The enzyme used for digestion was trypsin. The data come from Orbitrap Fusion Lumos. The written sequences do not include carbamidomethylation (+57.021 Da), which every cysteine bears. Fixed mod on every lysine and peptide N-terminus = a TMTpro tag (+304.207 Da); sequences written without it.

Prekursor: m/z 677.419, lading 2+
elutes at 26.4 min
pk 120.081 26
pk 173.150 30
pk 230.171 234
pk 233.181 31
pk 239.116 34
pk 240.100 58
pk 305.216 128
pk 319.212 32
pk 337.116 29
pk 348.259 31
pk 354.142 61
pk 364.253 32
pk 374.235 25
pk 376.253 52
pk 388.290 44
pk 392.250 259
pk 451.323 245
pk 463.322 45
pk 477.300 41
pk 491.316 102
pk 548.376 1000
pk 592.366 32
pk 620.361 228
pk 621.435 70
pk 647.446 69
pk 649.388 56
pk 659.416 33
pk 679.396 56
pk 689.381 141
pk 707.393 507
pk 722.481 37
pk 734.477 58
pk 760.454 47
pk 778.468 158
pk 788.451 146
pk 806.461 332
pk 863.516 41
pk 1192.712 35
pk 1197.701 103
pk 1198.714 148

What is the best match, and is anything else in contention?
SVESVPK [99%]

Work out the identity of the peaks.
451.323 [y1 +K], 548.376 [y2 +P], 647.446 [y3 +V], 734.477 [y4 +S], 863.516 [y5 +E], 392.250 [b1 +S], 491.316 [b2 +V], 620.361 [b3 +E], 707.393 [b4 +S], 806.461 [b5 +V], 689.381 [b4-H2O], 788.451 [b5-H2O], 364.253 [a1], 463.322 [a2], 592.366 [a3], 679.396 [a4], 778.468 [a5], 305.216 [cleaved tag]

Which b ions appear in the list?
b1, b2, b3, b4 and b5.

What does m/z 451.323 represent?
The peak at m/z 451.323 is the ion y1, which here means the last residue (K), charge 1+.

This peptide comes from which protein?
Alcohol dehydrogenase class-3 (Adh5, P28474), residues 324 to 330.